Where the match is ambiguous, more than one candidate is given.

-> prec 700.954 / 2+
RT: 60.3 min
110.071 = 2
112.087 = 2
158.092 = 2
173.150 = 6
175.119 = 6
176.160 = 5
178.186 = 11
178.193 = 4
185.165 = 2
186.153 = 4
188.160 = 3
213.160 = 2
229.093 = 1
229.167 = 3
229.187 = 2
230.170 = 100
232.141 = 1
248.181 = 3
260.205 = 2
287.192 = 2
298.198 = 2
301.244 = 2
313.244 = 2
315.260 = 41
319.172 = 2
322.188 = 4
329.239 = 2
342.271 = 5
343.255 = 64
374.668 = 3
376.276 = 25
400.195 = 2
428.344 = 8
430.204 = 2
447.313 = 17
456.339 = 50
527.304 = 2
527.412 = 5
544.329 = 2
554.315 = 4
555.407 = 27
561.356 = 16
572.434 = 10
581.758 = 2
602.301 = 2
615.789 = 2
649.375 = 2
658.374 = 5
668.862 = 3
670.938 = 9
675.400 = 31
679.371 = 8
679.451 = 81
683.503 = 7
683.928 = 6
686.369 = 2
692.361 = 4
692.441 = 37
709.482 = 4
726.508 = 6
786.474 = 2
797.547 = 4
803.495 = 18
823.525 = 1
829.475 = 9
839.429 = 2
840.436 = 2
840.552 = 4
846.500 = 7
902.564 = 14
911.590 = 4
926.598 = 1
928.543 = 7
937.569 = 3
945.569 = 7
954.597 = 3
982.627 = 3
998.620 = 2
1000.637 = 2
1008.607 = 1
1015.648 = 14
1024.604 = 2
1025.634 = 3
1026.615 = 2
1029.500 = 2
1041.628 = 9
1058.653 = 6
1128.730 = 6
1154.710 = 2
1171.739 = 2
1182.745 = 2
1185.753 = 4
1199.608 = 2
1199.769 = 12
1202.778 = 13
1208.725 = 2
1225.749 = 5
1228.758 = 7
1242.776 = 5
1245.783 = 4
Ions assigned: 376.276 [y_1 +K(+229.16)]; 447.313 [y_2 +A]; 846.500 [y_5 +DRQ]; 945.569 [y_6 +V]; 1058.653 [y_7 +L]; 343.255 [b_1 +(+229.16)-I]; 456.339 [b_2 +L]; 555.407 [b_3 +V]; 954.597 [b_6 +DRQ]; 1025.634 [b_7 +A]; 829.475 [y_5-NH3]; 928.543 [y_6-NH3]; 1041.628 [y_7-NH3]; 937.569 [b_6-NH3]; 1008.607 [b_7-NH3]; 315.260 [a_1]; 428.344 [a_2]; 527.412 [a_3]; 926.598 [a_6]; 692.441 [parent-NH3++]; 400.195 [internal-DRQ]; 112.087 [immonium R-NH3]; 230.170 [tag ion]
Peptide call: (+229.16)-ILVDRQAK(+229.16) 90%
Theoretical neutral mass: 1399.8917 Da; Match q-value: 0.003; Source protein: La-related protein 7 (LARP7, Q4G0J3); Residues: 536-543; Measured neutral mass: 1399.893 Da; Order not shown by the fragments: D4-Q6

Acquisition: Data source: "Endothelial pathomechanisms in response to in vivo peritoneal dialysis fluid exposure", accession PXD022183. The sample analysed here came from Homo sapiens. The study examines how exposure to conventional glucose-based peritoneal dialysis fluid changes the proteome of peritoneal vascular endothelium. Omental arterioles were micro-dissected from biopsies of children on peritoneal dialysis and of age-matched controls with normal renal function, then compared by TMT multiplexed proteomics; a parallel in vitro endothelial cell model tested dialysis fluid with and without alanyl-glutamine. The digesting enzyme was trypsin. Acquired on Q Exactive with HCD.